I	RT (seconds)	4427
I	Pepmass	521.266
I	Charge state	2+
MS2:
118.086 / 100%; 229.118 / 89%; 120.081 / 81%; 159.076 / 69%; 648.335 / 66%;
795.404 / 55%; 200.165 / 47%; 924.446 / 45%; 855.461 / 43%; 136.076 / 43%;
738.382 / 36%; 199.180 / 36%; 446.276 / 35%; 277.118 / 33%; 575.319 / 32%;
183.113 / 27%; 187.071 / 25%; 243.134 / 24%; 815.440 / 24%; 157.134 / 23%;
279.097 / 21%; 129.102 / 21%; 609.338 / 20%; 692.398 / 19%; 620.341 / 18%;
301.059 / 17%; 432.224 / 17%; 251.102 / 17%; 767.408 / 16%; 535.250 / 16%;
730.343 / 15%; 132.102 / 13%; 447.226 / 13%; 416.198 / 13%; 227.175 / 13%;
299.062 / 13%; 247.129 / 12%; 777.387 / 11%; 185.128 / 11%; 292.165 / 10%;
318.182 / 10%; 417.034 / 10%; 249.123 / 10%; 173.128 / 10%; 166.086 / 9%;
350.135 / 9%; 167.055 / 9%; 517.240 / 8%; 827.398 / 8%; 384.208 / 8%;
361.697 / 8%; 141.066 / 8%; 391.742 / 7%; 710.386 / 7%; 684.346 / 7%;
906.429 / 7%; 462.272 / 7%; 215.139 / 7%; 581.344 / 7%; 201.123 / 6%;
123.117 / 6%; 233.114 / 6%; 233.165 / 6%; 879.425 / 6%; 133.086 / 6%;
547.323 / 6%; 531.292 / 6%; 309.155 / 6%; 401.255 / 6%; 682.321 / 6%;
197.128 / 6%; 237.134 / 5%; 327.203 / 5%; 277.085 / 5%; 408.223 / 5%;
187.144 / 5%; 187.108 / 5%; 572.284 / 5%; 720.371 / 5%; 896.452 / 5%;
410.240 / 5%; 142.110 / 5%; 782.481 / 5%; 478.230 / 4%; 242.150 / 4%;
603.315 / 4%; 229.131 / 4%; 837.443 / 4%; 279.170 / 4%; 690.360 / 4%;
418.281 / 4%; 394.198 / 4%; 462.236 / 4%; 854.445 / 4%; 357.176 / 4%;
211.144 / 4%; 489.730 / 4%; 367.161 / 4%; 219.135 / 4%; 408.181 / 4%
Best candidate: DAYKGLFEV [0.99]
PTMs: none | Explained intensity: 55% | Backbone bonds with an ion: 7 of 8 | Species: Homo sapiens | Precursor neutral mass: 1040.517 Da
Fragment annotation: 118.086 -> y1, 247.129 -> y2, 394.198 -> y3, 692.398 -> y6, 855.461 -> y7, 187.071 -> b2, 350.135 -> b3, 478.230 -> b4, 535.250 -> b5, 648.335 -> b6, 795.404 -> b7, 924.446 -> b8, 229.118 -> y2-H2O, 837.443 -> y7-H2O, 517.240 -> b5-H2O, 777.387 -> b7-H2O, 906.429 -> b8-H2O, 159.076 -> a2, 620.341 -> a6, 767.408 -> a7, 896.452 -> a8, 249.123 -> internal FE-CO, 277.118 -> internal FE, 292.165 -> internal YK, 318.182 -> internal GLF, 446.276 -> internal KGLF, 447.226 -> internal GLFE, 462.272 -> internal YKGL, 120.081 -> imm. F, 136.076 -> imm. Y

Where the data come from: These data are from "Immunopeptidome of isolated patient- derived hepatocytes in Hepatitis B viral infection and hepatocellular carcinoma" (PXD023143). The sample comes from Homo sapiens. Sample conditions: extract: HLA-I bound peptides (immunoprecipitation). Proteolytic digestion was not part of the sample preparation. Instrument: Orbitrap Fusion Lumos; fragmentation: HCD.